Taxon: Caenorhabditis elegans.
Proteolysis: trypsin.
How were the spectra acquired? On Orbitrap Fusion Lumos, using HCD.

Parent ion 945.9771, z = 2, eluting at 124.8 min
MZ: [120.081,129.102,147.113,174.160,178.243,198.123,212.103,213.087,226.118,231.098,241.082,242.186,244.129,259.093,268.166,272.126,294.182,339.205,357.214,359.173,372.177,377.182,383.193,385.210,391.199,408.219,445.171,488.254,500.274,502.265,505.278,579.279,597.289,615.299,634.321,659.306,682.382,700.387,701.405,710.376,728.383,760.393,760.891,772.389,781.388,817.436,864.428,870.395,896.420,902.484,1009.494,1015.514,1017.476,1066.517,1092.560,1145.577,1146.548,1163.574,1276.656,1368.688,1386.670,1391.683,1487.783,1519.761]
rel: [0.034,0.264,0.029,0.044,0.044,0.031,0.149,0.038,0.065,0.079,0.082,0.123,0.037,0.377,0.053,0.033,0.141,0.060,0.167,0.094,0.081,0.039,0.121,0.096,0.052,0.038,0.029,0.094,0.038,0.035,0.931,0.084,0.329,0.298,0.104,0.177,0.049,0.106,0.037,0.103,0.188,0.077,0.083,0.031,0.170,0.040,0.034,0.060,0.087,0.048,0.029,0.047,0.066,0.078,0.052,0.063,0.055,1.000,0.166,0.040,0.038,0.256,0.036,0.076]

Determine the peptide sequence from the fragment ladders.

Precursor m/z 945.9771 at 2+ works out to 1889.940 Da neutral mass.

With water plus a proton (19.018) as the starting point, the y ladder from the C-terminus reads:
y1 147.113: +128.095 = K
y2 294.182: +147.069 = F
y4 505.278: +211.096 = possibly N + P
y5 634.321: +129.043 = E
y6 781.388: +147.067 = F
y7 896.420: +115.032 = D
y8 1009.494: +113.074 = L/I
y9 1066.517: +57.023 = G
y10 1163.574: +97.057 = P
y11 1276.656: +113.082 = L/I
y12 1391.683: +115.027 = D
Step from the final y ion to the whole peptide (MH+): 499.26 = an open gap

Take a proton (1.007) as the start and read the b series from the N-terminus:
b2 259.093: +258.086 = maybe E + E
b3 372.177: +113.084 = L/I
b4 500.274: +128.097 = K
b5 615.299: +115.025 = D
b6 728.383: +113.084 = L/I
b(n) 1386.670: +658.287 = an open gap

Sequence with mass gaps: <gap 258.086>LKDLPGLDFE<gap 211.096>FK. Any L could be I.

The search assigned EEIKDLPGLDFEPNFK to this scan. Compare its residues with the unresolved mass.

Gap 258.086 -> EE (258.085)
Gap 211.096 -> PN (211.096)
Calculated mass 1889.941 Da; observed 1889.940 Da.

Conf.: 99%
What each peak is: imm F (120.081), y1-H2O (129.102), y1 (147.113), int. PN (212.103), a2 (231.098), b2-H2O (241.082), int. IK (242.186), int. KD (244.129), b2 (259.093), int. LPG (268.166), y2 (294.182), int. IKD (357.214), int. PNF (359.173), b3 (372.177), int. DLPG (383.193), y3-NH3 (391.199), y4-NH3 (488.254), b4 (500.274), y4 (505.278), b5-H2O (597.289), b5 (615.299), y5 (634.321), int. PGLDFE (659.306), a6 (700.387), b6-H2O (710.376), b6 (728.383), y13++ (760.393), y13++ isotope (760.891), y6 (781.388), y7 (896.420), y8 (1009.494), y9 (1066.517), b10-H2O (1092.560), y10-NH3 (1146.548), y10 (1163.574), y11 (1276.656), b12 (1386.670), y12 (1391.683)